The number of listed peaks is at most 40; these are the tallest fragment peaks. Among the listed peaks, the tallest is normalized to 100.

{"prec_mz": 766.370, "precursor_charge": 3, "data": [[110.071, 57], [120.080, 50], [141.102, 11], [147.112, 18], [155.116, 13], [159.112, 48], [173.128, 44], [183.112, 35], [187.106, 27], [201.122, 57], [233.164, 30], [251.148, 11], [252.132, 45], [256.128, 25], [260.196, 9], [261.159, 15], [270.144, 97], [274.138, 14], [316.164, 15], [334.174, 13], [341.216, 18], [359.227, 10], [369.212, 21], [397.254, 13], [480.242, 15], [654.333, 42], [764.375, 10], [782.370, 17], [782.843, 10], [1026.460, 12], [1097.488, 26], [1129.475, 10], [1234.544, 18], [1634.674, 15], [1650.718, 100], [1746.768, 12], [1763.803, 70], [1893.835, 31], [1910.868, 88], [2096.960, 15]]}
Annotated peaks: imm(H) = 110.071, imm(F) = 120.080, y1+ = 147.112, int. SV-CO = 159.112, a2+ = 173.128, b2-H2O+ = 183.112, int. SV = 187.106, b2+ = 201.122, int. FI-CO = 233.164, int. HL = 251.148, int. SSV-H2O = 256.128, y2+ = 260.196, int. FI = 261.159, b3-H2O+ = 270.144, int. SSV = 274.138, int. SVF-H2O = 316.164, int. SVF = 334.174, b4-H2O+ = 369.212, y3+ = 397.254, y5+ = 654.333, y8+ = 1026.460, y9+ = 1097.488, y10+ = 1234.544, y14+ = 1650.718, y15-NH3+ = 1746.768, y15+ = 1763.803, y16-NH3+ = 1893.835, y16+ = 1910.868, y18+ = 2096.960
Candidate sequences:
1) LSSVFISNTNHAEDQPC[Carbamidomethyl]HLK, near certain, 99%
Formula: C98H153N29O33S; Observed mass: 2296.088 Da; Residues the ladder does not order: L1-S2, S3-V4, S7-N10, E13-Q15, P16-C17

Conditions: Peptides were generated by digestion with trypsin. Instrument for these spectra: Q Exactive. Fragment peaks have been charge-reduced to 1+ wherever their charge could be determined.